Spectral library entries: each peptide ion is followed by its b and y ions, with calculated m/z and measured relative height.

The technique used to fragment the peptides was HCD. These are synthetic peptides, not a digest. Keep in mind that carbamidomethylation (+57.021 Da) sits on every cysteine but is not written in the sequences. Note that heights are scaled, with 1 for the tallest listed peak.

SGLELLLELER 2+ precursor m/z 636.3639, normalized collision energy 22
- 145.061	0.011 <b2>
- 175.119	0.094 <y1>
- 258.145	0.256 <b3>
- 304.162	0.190 <y2>
- 386.732	0.006 <y6(2+)>
- 387.187	0.406 <b4>
- 417.246	0.223 <y3>
- 443.274	0.009 <y7(2+)>
- 500.271	0.492 <b5>
- 507.795	0.048 <y8(2+)>
- 546.288	0.603 <y4>
- 564.337	0.099 <y9(2+)>
- 592.848	0.010 <y10(2+)>
- 613.356	0.485 <b6>
- 659.372	1.000 <y5>
- 726.440	0.225 <b7>
- 772.456	0.817 <y6>
- 855.482	0.106 <b8>
- 885.540	0.481 <y7>
- 968.566	0.059 <b9>
- 1014.583	0.290 <y8>
- 1097.609	0.031 <b10>
- 1127.667	0.012 <y9>

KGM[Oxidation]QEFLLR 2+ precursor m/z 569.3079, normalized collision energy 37
- 175.119	1.000 <y1>
- 186.124	0.171 <b2>
- 231.112	0.011 <b4(2+)>
- 288.203	0.272 <y2>
- 295.634	0.017 <b5(2+)>
- 333.159	0.056 <b3>
- 369.168	0.012 <b6(2+)>
- 401.287	0.263 <y3>
- 461.218	0.022 <b4>
- 476.750	0.019 <y7(2+)>
- 548.355	0.771 <y4>
- 590.260	0.070 <b5>
- 677.398	0.662 <y5>
- 737.329	0.106 <b6>
- 805.457	0.780 <y6>
- 850.413	0.099 <b7>
- 952.492	0.110 <y7>
- 963.497	0.027 <b8>
- 1009.514	0.377 <y8>

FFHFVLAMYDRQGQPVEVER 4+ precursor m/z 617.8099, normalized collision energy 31
- 175.119	0.325 <y1>
- 364.701	0.684 <y6(2+)>
- 403.230	0.216 <y3>
- 432.203	0.250 <b3>
- 532.273	0.915 <y4>
- 579.271	0.157 <b4>
- 599.320	0.224 <y10(2+)>
- 631.341	0.268 <y5>
- 656.834	0.255 <y11(2+)>
- 678.340	0.292 <b5>
- 725.365	0.074 <y18(3+)>
- 728.394	1.000 <y6>
- 738.365	0.678 <y12(2+)>
- 791.424	0.242 <b6>
- 803.886	0.343 <y13(2+)>
- 806.890	0.100 <b13(2+)>
- 839.404	0.153 <y14(2+)>
- 862.461	0.376 <b7>
- 870.919	0.324 <b14(2+)>
- 993.502	0.120 <b8>

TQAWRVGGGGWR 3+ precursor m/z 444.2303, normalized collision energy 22
- 175.119	0.009 <y1>
- 230.114	0.147 <b2>
- 295.146	0.003 <y6(2+)>
- 301.151	0.023 <b3>
- 322.169	0.009 <b5(2+)>
- 361.198	0.002 <y2>
- 371.703	0.007 <b6(2+)>
- 400.214	0.006 <b7(2+)>
- 422.730	0.036 <y8(2+)>
- 475.241	0.006 <y4>
- 515.770	0.157 <y9(2+)>
- 532.263	0.013 <y5>
- 551.289	1.000 <y10(2+)>
- 589.284	0.024 <y6>
- 615.318	0.070 <y11(2+)>
- 643.331	0.006 <b5>
- 688.353	0.007 <y7>
- 742.399	0.006 <b6>

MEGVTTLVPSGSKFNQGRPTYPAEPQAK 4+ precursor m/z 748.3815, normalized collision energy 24
- 147.113	0.024 <y1>
- 218.150	0.015 <y2>
- 261.090	0.689 <b2>
- 318.112	0.398 <b3>
- 370.701	0.008 <y7(2+)>
- 417.180	0.307 <b4>
- 443.261	0.120 <y4>
- 518.228	0.065 <b5>
- 619.276	0.019 <b6>
- 640.331	0.006 <y17(3+)>
- 659.338	0.009 <y18(3+)>
- 688.348	0.016 <y19(3+)>
- 720.699	0.912 <y20(3+)>
- 732.360	0.057 <b7>
- 753.722	0.397 <y21(3+)>
- 778.894	0.017 <y14(2+)>
- 791.417	0.175 <y22(3+)>
- 825.099	0.259 <y23(3+)>
- 831.428	0.042 <b8>
- 852.429	0.027 <y15(2+)>
- 858.782	1.000 <y24(3+)>
- 891.805	0.060 <y25(3+)>
- 910.812	0.691 <y26(3+)>
- 925.125	0.018 <b26(3+)>
- 953.826	0.177 <y27(3+)>
- 988.503	0.015 <y18(2+)>
- 1032.019	0.016 <y19(2+)>
- 1072.534	0.017 <b11>
- 1080.545	0.500 <y20(2+)>
- 1130.079	0.068 <y21(2+)>
- 1186.621	0.018 <y22(2+)>

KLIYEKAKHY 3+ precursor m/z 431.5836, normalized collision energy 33
- 182.081	0.351 <y1>
- 242.186	0.078 <b2>
- 259.640	0.028 <y4(2+)>
- 319.140	1.000 <y2>
- 323.687	0.074 <y5(2+)>
- 355.270	0.089 <b3>
- 388.208	0.097 <y6(2+)>
- 469.740	0.463 <y7(2+)>
- 518.272	0.347 <y4>
- 526.282	0.321 <y8(2+)>
- 556.335	0.027 <b9(2+)>
- 582.824	0.357 <y9(2+)>
- 646.367	0.372 <y5>
- 647.376	0.155 <b5>
- 775.410	0.327 <y6>
- 846.508	0.074 <b7>
- 938.473	0.563 <y7>
- 974.603	0.021 <b8>
- 1051.557	0.039 <y8>

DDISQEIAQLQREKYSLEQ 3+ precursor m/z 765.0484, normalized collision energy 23
- 147.076	0.199 <y1>
- 231.061	0.085 <b2>
- 276.119	0.021 <y2>
- 344.145	0.131 <b3>
- 389.203	0.006 <y3>
- 431.177	0.064 <b4>
- 476.235	0.010 <y4>
- 526.772	0.013 <y8(2+)>
- 559.236	0.020 <b5>
- 590.801	0.038 <y9(2+)>
- 639.298	0.016 <y5>
- 647.344	0.046 <y10(2+)>
- 688.278	0.030 <b6>
- 711.373	0.069 <y11(2+)>
- 746.891	0.225 <y12(2+)>
- 767.393	0.008 <y6>
- 801.362	0.028 <b7>
- 803.433	0.192 <y13(2+)>
- 867.955	0.325 <y14(2+)>
- 872.400	0.015 <b8>
- 896.436	0.007 <y7>
- 909.455	0.012 <b15(2+)>
- 931.984	0.285 <y15(2+)>
- 952.971	0.025 <b16(2+)>
- 975.500	1.000 <y16(2+)>
- 1009.513	0.045 <b17(2+)>
- 1032.042	0.089 <y17(2+)>
- 1074.034	0.173 <b18(2+)>
- 1113.542	0.009 <b10>

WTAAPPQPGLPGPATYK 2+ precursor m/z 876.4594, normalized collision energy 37
- 147.113	0.100 <y1>
- 288.134	0.110 <b2>
- 310.176	0.117 <y2>
- 359.171	0.121 <b3>
- 411.224	0.113 <y3>
- 430.208	0.023 <b4>
- 482.261	0.008 <y4>
- 500.777	0.008 <y10(2+)>
- 579.314	0.169 <y5>
- 613.332	0.023 <y12(2+)>
- 636.335	0.105 <y6>
- 661.859	0.223 <y13(2+)>
- 697.377	0.010 <y14(2+)>
- 733.388	1.000 <y7>
- 752.373	0.007 <b7>
- 846.472	0.060 <y8>
- 903.493	0.052 <y9>
- 1000.546	0.594 <y10>
- 1128.605	0.017 <y11>
- 1225.658	0.096 <y12>
- 1322.710	0.192 <y13>

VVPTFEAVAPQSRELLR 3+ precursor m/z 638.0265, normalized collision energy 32
- 175.119	0.079 <y1>
- 199.144	0.124 <b2>
- 401.287	0.035 <y3>
- 499.791	0.102 <y8(2+)>
- 530.330	0.005 <y4>
- 535.309	0.165 <y9(2+)>
- 584.844	0.244 <y10(2+)>
- 620.362	0.497 <y11(2+)>
- 684.883	0.460 <y12(2+)>
- 758.418	0.882 <y13(2+)>
- 808.941	0.598 <y14(2+)>
- 843.461	0.024 <b8>
- 857.468	1.000 <y15(2+)>
- 998.574	0.006 <y8>
- 1069.611	0.005 <y9>